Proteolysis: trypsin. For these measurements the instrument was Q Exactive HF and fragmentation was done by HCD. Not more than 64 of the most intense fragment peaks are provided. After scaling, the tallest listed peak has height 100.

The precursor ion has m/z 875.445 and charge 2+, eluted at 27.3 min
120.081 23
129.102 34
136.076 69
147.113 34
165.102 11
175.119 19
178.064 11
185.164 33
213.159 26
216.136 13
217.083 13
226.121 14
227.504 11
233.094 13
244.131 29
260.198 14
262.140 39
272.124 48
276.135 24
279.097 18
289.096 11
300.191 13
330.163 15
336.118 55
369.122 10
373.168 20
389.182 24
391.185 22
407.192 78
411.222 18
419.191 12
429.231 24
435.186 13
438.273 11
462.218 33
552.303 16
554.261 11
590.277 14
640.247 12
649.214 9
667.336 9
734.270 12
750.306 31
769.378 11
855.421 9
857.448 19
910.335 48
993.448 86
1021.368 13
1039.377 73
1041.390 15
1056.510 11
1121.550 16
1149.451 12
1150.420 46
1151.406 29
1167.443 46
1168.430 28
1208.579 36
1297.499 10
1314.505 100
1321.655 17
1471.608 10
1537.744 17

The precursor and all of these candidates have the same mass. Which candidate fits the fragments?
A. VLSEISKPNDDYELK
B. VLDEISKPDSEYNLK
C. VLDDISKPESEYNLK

VLSEISKPNDDYELK, labeled A. The matched b and y ions number 13 for A, 5 for B and 5 for C.

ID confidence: confident
Ion assignments:
129.102  y1-H2O
136.076  imm Y
147.113  y1
185.164  a2
213.159  b2
260.198  y2
300.191  b3
330.163  internal LSE
411.222  b4-H2O
429.231  b4
552.303  y4
667.336  y5
769.378  y13++
993.448  y8
1121.550  y9
1208.579  y10
1321.655  y11
1537.744  y13